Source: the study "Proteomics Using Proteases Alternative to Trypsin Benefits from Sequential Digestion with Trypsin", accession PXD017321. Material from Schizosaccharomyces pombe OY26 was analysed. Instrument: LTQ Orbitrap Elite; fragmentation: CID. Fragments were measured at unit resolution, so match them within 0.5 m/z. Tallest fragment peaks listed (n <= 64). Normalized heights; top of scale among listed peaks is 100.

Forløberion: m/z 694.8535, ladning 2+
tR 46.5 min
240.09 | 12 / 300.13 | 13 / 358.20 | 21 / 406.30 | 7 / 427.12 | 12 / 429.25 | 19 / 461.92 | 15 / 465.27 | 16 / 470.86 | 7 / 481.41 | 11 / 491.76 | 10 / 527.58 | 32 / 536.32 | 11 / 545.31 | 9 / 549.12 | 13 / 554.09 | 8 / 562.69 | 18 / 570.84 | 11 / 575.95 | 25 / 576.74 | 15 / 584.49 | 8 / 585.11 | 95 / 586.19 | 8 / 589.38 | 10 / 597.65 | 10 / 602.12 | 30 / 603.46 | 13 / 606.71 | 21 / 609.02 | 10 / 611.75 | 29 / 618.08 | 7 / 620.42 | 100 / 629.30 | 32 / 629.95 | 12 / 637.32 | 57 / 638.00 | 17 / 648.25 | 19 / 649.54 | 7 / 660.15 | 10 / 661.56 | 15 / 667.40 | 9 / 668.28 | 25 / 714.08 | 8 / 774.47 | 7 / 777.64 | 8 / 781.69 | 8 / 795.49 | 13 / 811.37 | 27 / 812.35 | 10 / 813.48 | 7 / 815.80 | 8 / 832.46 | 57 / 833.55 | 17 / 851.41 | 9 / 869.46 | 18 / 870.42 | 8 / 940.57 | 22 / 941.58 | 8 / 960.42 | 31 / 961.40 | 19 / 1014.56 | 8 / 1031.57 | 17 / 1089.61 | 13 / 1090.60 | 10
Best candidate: DAIEKKQFAHAM
P(correct): 99%
Mods: none
Chemical formula: C61H97N17O18S
Explained intensity: 47%
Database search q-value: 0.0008
Protein match: ATP-dependent 6-phosphofructokinase (pfk1, O42938)
Observed mass: 1387.692 Da
Order not fixed by the main ion series: K6-Q7, F8-A9
Fragment ions:
300.13	b(3)
358.20	y(3)
429.25	y(4) or b(4)
545.31	y(9)^2+
585.11	b(10)^2+
602.12	y(10)^2+
620.42	b(11)^2+
637.32	y(11)^2+
667.40	b(6)-H2O
795.49	b(7)-H2O
813.48	b(7)
832.46	y(7)
833.55	y(7) isotope
960.42	y(8)
961.40	y(8) isotope
1014.56	b(9)-NH3
1031.57	b(9)
1089.61	y(9)
1090.60	y(9) isotope